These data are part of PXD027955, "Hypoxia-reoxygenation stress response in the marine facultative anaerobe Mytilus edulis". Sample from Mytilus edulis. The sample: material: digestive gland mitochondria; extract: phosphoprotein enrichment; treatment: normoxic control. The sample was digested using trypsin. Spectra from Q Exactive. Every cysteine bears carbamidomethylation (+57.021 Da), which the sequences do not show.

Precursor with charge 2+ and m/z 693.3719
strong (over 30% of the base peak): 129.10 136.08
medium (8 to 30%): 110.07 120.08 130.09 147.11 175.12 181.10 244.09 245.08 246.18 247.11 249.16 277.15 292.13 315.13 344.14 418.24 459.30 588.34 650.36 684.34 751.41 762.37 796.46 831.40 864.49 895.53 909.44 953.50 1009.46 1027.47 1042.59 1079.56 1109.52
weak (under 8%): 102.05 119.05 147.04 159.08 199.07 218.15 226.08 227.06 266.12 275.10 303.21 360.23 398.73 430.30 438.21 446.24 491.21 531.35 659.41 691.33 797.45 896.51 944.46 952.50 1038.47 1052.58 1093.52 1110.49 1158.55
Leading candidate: EDVFVHQTAIVK
How sure: 99%
Modified residues: none
Monoisotopic mass: 1384.7351 Da
Mass error: -4.2 ppm
Matched intensity: 34%
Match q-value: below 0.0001
Precursor neutral mass: 1384.729 Da
Ions assigned:
y1 +K	147.11
y2 +V	246.18
y4 +AI	430.30
y5 +T	531.35
y6 +Q	659.41
y7 +H	796.46
y7(2+)	398.73
y8 +V	895.53
b2 +ED	245.08
b3 +V	344.14
b4 +F	491.21
b9	1027.47
y1-H2O	129.10
y1-NH3	130.09
b2-H2O	227.06
b9-H2O	1009.46
a1	102.05
int HQTA	438.21
immonium H	110.07
immonium F	120.08